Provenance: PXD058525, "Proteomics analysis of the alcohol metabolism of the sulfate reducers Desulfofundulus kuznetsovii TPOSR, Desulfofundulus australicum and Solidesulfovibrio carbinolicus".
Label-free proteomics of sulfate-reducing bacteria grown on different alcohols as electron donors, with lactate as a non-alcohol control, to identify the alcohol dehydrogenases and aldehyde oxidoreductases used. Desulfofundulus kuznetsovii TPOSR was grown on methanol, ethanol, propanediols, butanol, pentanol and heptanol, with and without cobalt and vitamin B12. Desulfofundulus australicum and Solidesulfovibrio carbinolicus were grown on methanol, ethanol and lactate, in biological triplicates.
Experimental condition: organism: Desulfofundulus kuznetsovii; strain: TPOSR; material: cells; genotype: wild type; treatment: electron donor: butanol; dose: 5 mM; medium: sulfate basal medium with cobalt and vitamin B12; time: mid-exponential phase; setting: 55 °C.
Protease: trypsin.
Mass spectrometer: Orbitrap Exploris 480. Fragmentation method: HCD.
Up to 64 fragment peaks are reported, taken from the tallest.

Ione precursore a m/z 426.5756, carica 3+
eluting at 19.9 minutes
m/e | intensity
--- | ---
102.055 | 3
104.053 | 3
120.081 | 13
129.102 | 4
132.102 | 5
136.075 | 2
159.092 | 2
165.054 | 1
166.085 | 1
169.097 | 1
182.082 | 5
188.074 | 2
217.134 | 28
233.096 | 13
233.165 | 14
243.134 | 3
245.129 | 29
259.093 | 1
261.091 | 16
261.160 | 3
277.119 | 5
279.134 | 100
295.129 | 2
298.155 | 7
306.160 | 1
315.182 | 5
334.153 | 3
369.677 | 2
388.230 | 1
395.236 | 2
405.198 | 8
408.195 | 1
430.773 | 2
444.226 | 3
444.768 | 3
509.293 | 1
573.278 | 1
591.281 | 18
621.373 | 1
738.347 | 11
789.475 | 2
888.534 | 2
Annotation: 132.102 y1+ +L; 621.373 b5+; 395.236 b7++ +PA; 888.534 b8+ +V; 444.768 b8++; 509.293 b9++ +E; 243.134 y2-H2O+; 102.055 immonium E
Ranking:
  IKHEIPAVEEL, 90%
Modifications: none | Chemical formula: C58H96N14O18 | Matched intensity: 6% | Backbone bonds with an ion: 5 of 10 | From protein: Dissimilatory sulfite reductase alpha subunit (SAMN02745219_00872, A0A1M6D9M2)